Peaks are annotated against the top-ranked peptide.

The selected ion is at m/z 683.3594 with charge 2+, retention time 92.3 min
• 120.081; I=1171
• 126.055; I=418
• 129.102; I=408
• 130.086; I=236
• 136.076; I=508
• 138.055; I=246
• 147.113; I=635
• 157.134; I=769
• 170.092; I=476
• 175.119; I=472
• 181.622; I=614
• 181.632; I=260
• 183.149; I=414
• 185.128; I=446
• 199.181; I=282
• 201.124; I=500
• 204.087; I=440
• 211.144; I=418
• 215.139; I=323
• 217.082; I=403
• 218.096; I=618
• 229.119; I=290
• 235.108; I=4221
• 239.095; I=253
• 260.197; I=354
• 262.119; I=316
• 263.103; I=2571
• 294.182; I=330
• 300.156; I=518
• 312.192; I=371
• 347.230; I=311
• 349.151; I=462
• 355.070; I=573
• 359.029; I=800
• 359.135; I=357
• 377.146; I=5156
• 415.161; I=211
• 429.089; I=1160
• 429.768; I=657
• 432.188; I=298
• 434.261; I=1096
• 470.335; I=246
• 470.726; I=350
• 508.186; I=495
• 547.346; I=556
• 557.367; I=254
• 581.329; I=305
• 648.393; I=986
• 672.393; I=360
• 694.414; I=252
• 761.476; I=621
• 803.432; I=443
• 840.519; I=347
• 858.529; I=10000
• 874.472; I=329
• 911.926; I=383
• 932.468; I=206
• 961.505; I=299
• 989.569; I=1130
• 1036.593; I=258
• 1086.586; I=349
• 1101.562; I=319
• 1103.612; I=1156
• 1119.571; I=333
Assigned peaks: immonium F 120.08 | y1-H2O 129.10 | y1-NH3 130.09 | y1 147.11 | int(PL-CO) 183.15 | int(IS) 201.12 | int(PL) 211.14 | int(LT) 215.14 | a2 235.11 | y2 260.20 | int(FN) 262.12 | b2 263.10 | int(PLT-H2O) 294.18 | int(PLT) 312.19 | y3 347.23 | a3 349.15 | b3-H2O 359.14 | b3 377.15 | y8++ 429.77 | y4 434.26 | b4 508.19 | y5 547.35 | y6 648.39 | y7 761.48 | y8-H2O 840.52 | y8 858.53 | y9 989.57 | y10-NH3 1086.59 | y10 1103.61
Matches: {"DFNMPLTISSLK": "99%"}
Intensity explained: 71%
Protein: PDZ and LIM domain 5 (Pdlim5, A0A8C2N4Q4)
Observed mass: 1364.704 Da
Another precursor seems to contribute: AIDIYEQVGTSAMDSPLLK, 3+, precursor 684.35. Ions: b2 185.13 | b3 300.16 | y4 470.34 | y5 557.37 | y6 672.39 | y7 803.43 | y8 874.47 | b8 932.47 | y9 961.51 | y11 1119.57

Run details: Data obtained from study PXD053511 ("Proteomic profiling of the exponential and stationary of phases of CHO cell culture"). Organism(s): Cricetulus griseus. Peptides were produced with trypsin as the protease. The fragmentation method was HCD, and the measurements were made on Orbitrap Eclipse.